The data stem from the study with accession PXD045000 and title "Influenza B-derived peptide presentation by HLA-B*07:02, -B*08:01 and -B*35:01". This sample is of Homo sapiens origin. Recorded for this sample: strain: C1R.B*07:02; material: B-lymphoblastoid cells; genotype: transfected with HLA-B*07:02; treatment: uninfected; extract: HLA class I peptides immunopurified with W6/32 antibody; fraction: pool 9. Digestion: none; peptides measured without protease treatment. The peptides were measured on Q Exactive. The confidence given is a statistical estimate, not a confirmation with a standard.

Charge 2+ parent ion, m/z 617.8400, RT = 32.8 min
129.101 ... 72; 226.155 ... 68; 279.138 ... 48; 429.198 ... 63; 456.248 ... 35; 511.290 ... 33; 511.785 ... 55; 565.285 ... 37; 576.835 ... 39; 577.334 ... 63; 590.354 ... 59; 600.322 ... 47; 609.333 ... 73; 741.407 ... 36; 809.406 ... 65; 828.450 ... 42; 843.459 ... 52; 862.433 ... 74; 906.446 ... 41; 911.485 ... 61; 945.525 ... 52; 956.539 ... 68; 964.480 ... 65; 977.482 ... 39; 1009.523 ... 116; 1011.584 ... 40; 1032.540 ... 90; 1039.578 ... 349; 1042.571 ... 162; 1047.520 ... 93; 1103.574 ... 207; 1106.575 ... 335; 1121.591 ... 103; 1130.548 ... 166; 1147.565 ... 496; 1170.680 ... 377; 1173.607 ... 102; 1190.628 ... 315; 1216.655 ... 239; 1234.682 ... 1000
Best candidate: KPSISKSDLM(+15.99)L (firm, 99%)
Mods: oxidation on M10 | Molecular formula: C53H95N13O18S | Calculated monoisotopic mass: 1233.6639 Da | Error: +1.3 ppm | Cleavages seen: 6 of 10 | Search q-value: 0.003
Fragment annotation: b2 at 226.155, y2 at 279.138, y7 at 809.406, b8 at 843.459, y9-CH4SO at 945.525, b9 at 956.539, y9 at 1009.523, b10-CH4SO at 1039.578, y10-CH4SO at 1042.571, b10 at 1103.574, y10 at 1106.575